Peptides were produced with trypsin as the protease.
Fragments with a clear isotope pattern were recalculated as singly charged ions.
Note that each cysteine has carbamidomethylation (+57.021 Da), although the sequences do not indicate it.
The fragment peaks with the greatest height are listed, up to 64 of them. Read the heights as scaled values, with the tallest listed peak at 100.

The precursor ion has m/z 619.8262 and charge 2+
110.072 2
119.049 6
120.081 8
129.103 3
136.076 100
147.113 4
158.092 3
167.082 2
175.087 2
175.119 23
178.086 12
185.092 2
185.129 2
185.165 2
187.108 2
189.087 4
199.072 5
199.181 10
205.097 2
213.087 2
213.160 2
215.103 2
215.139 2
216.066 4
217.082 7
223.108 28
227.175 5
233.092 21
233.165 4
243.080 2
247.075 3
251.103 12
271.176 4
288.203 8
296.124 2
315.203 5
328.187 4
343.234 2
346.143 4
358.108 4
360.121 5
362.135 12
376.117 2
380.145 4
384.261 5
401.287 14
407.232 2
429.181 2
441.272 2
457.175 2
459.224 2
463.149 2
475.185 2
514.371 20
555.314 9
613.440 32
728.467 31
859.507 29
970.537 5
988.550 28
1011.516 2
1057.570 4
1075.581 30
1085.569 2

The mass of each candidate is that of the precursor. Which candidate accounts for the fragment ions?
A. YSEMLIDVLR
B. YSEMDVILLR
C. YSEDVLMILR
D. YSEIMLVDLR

Final answer: B, YSEMDVILLR. b and y ions matched: 8 for A, 11 for B, 8 for C and 7 for D.

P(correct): 0.99
Fragment annotation: y1 = 175.119, y2 = 288.203, y3 = 401.287, y4 = 514.371, y5 = 613.440, y6 = 728.467, y7 = 859.507, y8 = 988.550, y9 = 1075.581, b2 = 251.103, b3 = 380.145, y1-17 = 158.092, y2-17 = 271.176, y3-17 = 384.261, y8-18 = 970.537, y9-18 = 1057.570, b2-18 = 233.092, b3-18 = 362.135, a2 = 223.108, VI-28 internal = 185.165, DV-28 internal = 187.108, SE-28 internal = 189.087, SE-18 internal = 199.072, IL-28 internal = 199.181, VI internal = 213.160, DV internal = 215.103, SE internal = 217.082, IL internal = 227.175, MD internal = 247.075, DVI internal = 328.187, MDV internal = 346.143, EMD-18 internal = 358.108, EMD internal = 376.117, DVIL internal = 441.272, MDVI internal = 459.224, SEMD internal = 463.149, EMDV internal = 475.185, immonium Y = 136.076